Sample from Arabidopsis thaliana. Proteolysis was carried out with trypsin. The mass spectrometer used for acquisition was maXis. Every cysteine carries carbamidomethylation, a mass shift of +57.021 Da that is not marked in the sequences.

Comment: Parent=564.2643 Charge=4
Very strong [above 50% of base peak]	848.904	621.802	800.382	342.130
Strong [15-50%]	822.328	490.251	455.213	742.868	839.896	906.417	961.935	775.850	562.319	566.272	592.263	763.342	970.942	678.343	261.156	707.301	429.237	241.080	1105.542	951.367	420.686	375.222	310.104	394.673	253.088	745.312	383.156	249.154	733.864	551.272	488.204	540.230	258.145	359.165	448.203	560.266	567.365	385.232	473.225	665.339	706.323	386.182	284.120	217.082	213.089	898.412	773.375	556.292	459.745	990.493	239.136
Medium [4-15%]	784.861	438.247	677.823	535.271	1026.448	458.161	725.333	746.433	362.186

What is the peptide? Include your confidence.
1. LAEEDPDEIHDDEKKDVEK (very high, 99%)

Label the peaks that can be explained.
y2-H2O (258.145), int EDP (342.130), y3 (375.222), y7-H2O^2+ (429.237), y7^2+ (438.247), int PDEI (455.213), y4-NH3 (473.225), y4 (490.251), b5-H2O (540.230), y14^3+ (566.272), y10^2+ (621.802), y11^2+ (678.343), int PDEIHD (707.301), y12-H2O^2+ (733.864), y12^2+ (742.868), y6 (746.433), y13^2+ (800.382), y14-H2O^2+ (839.896), y14^2+ (848.904), y15^2+ (906.417), y16-H2O^2+ (961.935), y16^2+ (970.942), y8 (990.493), y17-H2O^2+ (1026.448), y9 (1105.542)

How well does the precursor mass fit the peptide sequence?
m/z (calc) = 564.2644; error = -0.2 ppm.

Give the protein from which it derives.
Endoplasmin homolog (HSP90-7, Q9STX5), residues 482 to 500 (other genes whose proteins hold it: 3).